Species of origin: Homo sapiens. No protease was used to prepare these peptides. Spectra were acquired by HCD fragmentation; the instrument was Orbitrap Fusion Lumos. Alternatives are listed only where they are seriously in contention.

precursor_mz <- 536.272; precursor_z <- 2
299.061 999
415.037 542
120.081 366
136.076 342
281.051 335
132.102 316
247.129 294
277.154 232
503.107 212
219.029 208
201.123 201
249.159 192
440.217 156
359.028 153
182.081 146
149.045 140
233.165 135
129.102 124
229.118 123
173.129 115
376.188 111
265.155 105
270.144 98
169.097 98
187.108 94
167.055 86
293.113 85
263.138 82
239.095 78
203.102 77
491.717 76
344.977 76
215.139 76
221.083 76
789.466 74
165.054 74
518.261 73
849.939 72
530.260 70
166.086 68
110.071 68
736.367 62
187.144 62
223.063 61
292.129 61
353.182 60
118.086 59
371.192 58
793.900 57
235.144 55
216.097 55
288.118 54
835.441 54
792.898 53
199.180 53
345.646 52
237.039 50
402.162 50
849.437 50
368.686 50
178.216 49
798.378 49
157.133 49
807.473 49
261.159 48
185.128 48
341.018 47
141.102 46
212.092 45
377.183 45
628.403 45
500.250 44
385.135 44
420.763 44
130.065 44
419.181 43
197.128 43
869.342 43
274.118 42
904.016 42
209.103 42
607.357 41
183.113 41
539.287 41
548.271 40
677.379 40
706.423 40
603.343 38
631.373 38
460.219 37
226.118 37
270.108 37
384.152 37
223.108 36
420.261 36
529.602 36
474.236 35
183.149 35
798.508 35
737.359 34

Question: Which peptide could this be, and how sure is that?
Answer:
#1 YLYVNTADL, near certain, 99%

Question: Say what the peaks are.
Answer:
y1 132.102
imm(Y) 136.076
y2-H2O 229.118
y2 247.129
a2 249.159
b2 277.154
b3 440.217
b4 539.287
b6-H2O 736.367

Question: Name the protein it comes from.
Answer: Actin filament-associated protein 1-like 1 (AFAP1L1, Q8TED9), residues 54 to 62.

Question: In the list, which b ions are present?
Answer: b2, b3 and b4.

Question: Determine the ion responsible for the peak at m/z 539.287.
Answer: Assignment for m/z 539.287: b4, i.e. the first 4 residues (YLYV), charge 1+.

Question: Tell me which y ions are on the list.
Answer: y1 and y2.